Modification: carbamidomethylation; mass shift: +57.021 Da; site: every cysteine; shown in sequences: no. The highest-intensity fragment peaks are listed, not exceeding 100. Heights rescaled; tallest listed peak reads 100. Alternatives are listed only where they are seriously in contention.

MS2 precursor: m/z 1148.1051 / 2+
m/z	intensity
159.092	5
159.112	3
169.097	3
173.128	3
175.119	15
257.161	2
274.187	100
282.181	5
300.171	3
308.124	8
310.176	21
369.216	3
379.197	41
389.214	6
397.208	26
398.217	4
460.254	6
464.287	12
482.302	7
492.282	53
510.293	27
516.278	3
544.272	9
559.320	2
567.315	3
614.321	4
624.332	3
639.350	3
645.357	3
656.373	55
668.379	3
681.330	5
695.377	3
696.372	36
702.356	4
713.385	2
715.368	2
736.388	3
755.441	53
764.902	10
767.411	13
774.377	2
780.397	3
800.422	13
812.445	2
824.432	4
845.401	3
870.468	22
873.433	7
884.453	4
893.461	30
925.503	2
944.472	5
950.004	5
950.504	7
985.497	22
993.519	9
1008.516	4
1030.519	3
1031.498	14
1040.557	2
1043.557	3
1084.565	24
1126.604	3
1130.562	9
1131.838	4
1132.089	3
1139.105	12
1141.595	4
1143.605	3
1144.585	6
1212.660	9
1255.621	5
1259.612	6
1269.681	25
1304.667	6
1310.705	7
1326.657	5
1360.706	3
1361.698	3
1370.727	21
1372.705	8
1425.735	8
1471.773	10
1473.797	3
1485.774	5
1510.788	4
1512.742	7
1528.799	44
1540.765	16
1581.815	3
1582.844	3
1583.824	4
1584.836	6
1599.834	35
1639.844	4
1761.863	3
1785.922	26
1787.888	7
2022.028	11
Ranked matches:
  (pyro)-QVVSIWAGTTGKVDDVPVADVR (99%)
Mods: cyclisation to pyroglutamate on the N-terminus | Molecular formula: C102H163N27O33 | Mass error: +2.2 ppm | Explained intensity: 79% | Bond coverage: 19 of 21 | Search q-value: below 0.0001 | From protein: ATP synthase subunit alpha (atpA, Q0RDB2) | Residues: 445-466 | Neutral mass: 2294.196 Da
Assigned peaks:
ion	m/z
y1	175.119
y2	274.187
y3	389.214
y4	460.254
y5	559.320
y6	656.373
y7	755.441
y8	870.468
y9	985.497
y10	1084.565
y11	1212.660
y12	1269.681
y13	1370.727
y14	1471.773
y14^2	736.388
y15	1528.799
y15^2	764.902
y16	1599.834
y16^2	800.422
y17	1785.922
y17^2	893.461
y18^2	950.004
y19^2	993.519
b3	310.176
b4	397.208
b5	510.293
b6	696.372
b7	767.411
b8	824.432
b13	1310.705
b14	1425.735
b15	1540.765
b16	1639.844
b20	2022.028
y2-17	257.161
y6-17	639.350
y15-18	1510.788
y16-18	1581.815
y17-18^2	884.453
b4-18	379.197
b5-18	492.282
b10-18	1008.516
a3	282.181
a4	369.216
a6	668.379
precursor-18^2	1139.105
internal IW	300.171
imm W	159.092
y18^2 iso1	950.504

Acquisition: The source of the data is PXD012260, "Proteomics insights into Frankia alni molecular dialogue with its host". Organism: Frankia alni ACN14a. The sample: strain: ACN14a. Proteins were digested with trypsin. Instrument = Q Exactive.